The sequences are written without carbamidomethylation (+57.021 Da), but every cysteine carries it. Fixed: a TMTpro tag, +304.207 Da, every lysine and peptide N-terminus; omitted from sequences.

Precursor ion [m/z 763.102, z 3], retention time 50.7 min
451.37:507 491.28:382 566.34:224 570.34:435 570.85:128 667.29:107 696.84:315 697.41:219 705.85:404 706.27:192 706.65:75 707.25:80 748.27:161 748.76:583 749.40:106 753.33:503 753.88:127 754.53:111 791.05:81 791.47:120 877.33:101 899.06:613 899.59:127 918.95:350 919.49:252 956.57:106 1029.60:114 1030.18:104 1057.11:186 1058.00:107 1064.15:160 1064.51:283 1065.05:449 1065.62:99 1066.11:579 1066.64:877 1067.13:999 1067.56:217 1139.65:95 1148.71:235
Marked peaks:
mz,ion
451.37,y1 +K
566.34,y2 +D
667.29,y3 +T
877.33,y5 +IP
1148.71,y8 +PSS
791.47,y9++ +K
899.06,y11++ +SE
956.57,y12++ +D
491.28,b2 +AD
1139.65,b5 +SEK
570.34,b5++
705.85,b8++ +PSS
918.95,b12++
Peptide call: ADSEKPSSIPTDK (high)
PTMs: only the fixed ones
Formula: C81[13C]21H170N18[15N]6O33
Theoretical neutral mass: 2286.2889 Da
Explained intensity: 34%
Measured neutral mass: 2286.284 Da

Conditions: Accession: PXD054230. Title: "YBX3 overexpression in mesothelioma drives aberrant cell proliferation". The sample material stems from Homo sapiens. Sample conditions: material: cultured cells; mixed conditions: mesothelioma patient-derived cell lines 7T, 8T, 13T and healthy primary control cells. Proteins were proteolysed with trypsin. Acquisition details: instrument Orbitrap Fusion Lumos, fragmentation CID. Fragments were measured at unit resolution, so match them within 0.5 m/z.